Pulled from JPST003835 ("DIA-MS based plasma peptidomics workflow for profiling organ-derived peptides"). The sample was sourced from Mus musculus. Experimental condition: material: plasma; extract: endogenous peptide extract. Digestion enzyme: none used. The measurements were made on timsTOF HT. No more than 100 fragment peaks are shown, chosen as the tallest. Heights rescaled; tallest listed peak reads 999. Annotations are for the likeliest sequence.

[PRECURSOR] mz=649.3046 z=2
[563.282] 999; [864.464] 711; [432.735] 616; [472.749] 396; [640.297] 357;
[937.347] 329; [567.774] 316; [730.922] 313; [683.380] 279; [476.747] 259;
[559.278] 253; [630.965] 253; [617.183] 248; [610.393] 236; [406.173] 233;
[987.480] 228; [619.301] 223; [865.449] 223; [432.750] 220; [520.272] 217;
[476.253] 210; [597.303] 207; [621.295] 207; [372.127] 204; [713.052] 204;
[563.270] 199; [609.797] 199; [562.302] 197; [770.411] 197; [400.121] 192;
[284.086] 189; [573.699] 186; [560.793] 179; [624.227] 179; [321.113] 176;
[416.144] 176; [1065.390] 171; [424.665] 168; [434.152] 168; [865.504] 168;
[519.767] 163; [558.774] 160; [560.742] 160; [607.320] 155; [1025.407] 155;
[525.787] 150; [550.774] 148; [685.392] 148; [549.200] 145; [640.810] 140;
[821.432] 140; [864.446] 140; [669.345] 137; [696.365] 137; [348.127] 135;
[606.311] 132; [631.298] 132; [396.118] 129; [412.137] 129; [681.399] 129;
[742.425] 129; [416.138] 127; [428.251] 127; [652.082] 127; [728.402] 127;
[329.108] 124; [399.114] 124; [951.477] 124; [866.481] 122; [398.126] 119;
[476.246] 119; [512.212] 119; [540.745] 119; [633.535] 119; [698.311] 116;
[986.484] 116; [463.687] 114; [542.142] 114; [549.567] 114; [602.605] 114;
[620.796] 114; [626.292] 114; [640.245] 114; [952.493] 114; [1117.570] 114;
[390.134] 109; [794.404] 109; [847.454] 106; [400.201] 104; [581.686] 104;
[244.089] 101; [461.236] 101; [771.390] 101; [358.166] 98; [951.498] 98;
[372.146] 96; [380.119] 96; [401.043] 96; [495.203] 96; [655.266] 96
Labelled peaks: 563.282 (y10²⁺) | 864.464 (y7) | 432.735 (y7²⁺) | 640.297 (parent-H2O²⁺) | 987.480 (b10) | 416.144 (b5-H2O) | 434.152 (b5) | 519.767 (y9²⁺) | 558.774 (b11²⁺) | 696.365 (y5) | 329.108 (b4-H2O) | 476.246 (y8²⁺) | 620.796 (y11²⁺) | 952.493 (y8 13C) | 951.498 (y8)
Best hit: GDSSSPATRKEY, probability 0.99
Modifications: none
Monoisotopic mass: 1296.5946 Da
Matched intensity: 24%
Bonds covered: 8 of 11
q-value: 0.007
Precursor neutral mass: 1296.595 Da
Residues the ladder does not order: P6-A7, T8-K10